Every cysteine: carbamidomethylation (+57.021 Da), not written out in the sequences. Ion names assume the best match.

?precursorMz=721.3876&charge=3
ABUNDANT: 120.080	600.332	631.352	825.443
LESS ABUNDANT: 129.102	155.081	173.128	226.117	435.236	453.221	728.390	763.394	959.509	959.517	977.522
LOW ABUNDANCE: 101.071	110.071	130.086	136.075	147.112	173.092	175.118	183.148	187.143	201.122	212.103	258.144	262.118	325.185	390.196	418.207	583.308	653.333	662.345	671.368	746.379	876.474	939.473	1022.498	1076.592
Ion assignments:
120.080 immonium F
129.102 y1-H2O
130.086 y1-NH3
147.112 y1
155.081 int PG
173.128 int TV-CO
201.122 int TV
212.103 int NP
226.117 int PGA
258.144 y2-H2O
262.118 int FN
325.185 int PLN
390.196 y3
583.308 y5-NH3
600.332 y5
662.345 b6
671.368 y6
728.390 y7
763.394 b7
825.443 y8
876.474 b8
959.517 b9-H2O
977.522 b9
1076.592 b10
Assignment: KFTVGETITVFNPGAPLNEK [99%]
Modifications: none
Monoisotopic mass: 2161.1419 Da
Error: -0.4 ppm
Share of listed intensity explained: 74%
Backbone bonds with an ion: 11 of 19
Stretches of unproven order: K1-E6, F11-N12, P16-L17, N18-E19

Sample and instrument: Proteolysis was carried out with trypsin. What were the spectra measured on? Q Exactive. These are deconvoluted peaks, so an ion of higher charge, the precursor included, can appear at its 1+ m/z.